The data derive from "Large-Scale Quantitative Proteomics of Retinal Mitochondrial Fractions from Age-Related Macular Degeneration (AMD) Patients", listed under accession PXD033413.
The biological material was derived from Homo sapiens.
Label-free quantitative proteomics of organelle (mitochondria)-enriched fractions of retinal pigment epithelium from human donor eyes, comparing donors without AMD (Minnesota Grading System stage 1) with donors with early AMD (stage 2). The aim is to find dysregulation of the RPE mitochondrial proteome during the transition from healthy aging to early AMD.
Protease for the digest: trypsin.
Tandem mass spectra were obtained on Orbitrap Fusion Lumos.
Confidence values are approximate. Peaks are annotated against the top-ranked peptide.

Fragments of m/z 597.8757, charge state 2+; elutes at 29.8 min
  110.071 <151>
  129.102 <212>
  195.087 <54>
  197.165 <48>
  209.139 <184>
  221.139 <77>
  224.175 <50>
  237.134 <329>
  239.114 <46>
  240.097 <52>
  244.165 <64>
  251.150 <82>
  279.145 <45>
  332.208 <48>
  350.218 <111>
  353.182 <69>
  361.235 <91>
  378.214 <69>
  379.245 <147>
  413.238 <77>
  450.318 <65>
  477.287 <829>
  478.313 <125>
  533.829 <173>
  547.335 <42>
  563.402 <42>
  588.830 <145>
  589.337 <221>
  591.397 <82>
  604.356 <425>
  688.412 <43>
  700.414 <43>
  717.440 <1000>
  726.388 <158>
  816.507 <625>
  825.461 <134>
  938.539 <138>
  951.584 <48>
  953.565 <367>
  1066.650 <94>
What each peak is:
imm H	110.071
y_1-H2O	129.102
HV-CO internal	209.139
b_2-H2O	224.175
HV internal	237.134
y_2	244.165
IH internal	251.150
IHV internal	350.218
b_3-H2O	361.235
b_3	379.245
a_4	450.318
y_8^2	477.287
b_4	478.313
y_9^2	533.829
y_4	547.335
a_5	563.402
b_5	591.397
y_5	604.356
y_6-NH3	700.414
y_6	717.440
y_7	816.507
b_8	951.584
y_8	953.565
y_9	1066.650
Top candidate: KIHVLGFRPK (prob. 99%)
Mass error: -2.4 ppm
Cleavages seen: 7 of 9
Source protein: Interphotoreceptor matrix proteoglycan 1 (IMPG1, Q17R60)
Protein positions: 282-291
Organism: Homo sapiens
Measured neutral mass: 1193.737 Da
Order not fixed by the main ion series: F7-R8, P9-K10